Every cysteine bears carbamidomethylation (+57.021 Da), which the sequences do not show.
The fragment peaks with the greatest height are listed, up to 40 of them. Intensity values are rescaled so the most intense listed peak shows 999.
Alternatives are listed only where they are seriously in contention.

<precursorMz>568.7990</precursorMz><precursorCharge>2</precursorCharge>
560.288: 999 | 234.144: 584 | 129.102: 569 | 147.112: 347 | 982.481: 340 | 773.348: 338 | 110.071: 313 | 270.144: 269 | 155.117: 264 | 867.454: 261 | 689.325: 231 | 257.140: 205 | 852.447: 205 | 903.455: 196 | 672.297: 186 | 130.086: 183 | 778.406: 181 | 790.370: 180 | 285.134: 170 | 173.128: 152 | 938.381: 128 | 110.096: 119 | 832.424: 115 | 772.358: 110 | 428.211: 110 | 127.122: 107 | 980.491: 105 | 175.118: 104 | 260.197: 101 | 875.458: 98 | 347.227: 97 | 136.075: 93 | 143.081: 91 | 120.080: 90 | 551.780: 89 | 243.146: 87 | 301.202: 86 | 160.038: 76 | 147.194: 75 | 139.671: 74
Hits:
- [Delta:H(2)C(2)]-KDGTFNTLSK: 0.90
Theoretical neutral mass: 1135.5873 Da
Backbone bonds with an ion: 7 of 9
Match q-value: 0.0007
Protein's organism: Flavobacterium johnsoniae
Observed mass: 1135.583 Da
Residues whose order the peaks leave open: G3-T4, F5-N6
Peak labels: imm(F) = 120.08 | a1 = 127.12 | y1-H2O = 129.10 | y1-NH3 = 130.09 | y1 = 147.11 | b1 = 155.12 | y2 = 234.14 | b2 = 270.14 | y3 = 347.23 | b4 = 428.21 | parent-NH3++ = 560.29 | b6-NH3 = 672.30 | b6 = 689.33 | b7-H2O = 772.36 | b7-NH3 = 773.35 | b7 = 790.37 | y8 = 867.45 | a8 = 875.46 | b8 = 903.46 | y9 = 982.48

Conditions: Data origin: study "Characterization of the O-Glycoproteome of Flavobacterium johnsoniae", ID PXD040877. Biological source: Flavobacterium johnsoniae UW101. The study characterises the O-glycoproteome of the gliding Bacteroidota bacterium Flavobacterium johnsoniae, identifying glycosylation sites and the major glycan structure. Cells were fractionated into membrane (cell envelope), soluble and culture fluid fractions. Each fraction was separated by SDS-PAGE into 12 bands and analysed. Sample details: strain: UW101; extract: SDS-PAGE gel bands, trypsin digest. Peptides were generated by digestion with trypsin. The instrument used was Orbitrap Fusion Lumos.